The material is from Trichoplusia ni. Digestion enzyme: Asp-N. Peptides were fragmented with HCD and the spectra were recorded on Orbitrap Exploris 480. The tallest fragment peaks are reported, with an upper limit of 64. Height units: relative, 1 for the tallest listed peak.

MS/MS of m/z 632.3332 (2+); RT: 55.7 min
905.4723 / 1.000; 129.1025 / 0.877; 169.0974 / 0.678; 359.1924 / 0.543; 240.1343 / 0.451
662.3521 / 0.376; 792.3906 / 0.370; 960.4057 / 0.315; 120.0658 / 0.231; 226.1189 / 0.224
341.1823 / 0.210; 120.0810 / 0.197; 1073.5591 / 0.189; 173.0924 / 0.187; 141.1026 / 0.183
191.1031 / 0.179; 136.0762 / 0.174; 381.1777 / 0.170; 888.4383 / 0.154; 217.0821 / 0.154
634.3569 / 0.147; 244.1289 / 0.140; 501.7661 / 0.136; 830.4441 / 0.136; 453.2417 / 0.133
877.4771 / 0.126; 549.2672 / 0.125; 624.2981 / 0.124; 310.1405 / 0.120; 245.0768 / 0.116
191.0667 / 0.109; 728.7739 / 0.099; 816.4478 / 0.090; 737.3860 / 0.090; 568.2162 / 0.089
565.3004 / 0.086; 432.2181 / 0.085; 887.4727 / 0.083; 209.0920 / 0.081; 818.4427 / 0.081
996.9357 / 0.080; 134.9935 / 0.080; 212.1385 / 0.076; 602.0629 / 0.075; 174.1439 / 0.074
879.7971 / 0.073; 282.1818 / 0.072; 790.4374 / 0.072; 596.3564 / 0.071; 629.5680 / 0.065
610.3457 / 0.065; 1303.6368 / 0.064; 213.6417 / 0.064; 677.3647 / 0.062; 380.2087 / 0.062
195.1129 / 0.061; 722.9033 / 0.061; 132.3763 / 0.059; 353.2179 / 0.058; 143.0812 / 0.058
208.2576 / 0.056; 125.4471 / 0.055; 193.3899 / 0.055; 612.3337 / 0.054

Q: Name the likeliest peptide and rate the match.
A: DKPPDAPALPAAT
Estimated probability: 0.98

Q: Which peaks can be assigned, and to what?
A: 905.4723: b9; 359.1924: y4; 240.1343: internal-APA; 792.3906: b8; 120.0658: y1; 226.1189: b2-H2O; 341.1823: b3; 1073.5591: b11; 173.0924: y2-H2O; 191.1031: y2; 381.1777: internal-PPDA; 888.4383: b9-NH3; 244.1289: b2; 501.7661: b10++; 453.2417: b9++; 877.4771: a9; 549.2672: internal-PPDAPA; 624.2981: b6; 310.1405: internal-PPD; 565.3004: internal-PDAPAL; 282.1818: internal-PAL; 353.2179: internal-APAL

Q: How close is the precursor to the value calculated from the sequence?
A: The calculated m/z comes out at 632.3326, for an error of +0.9 ppm.

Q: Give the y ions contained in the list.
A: y1, y2 and y4.

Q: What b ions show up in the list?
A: b2, b3, b6, b8, b9, b10 and b11.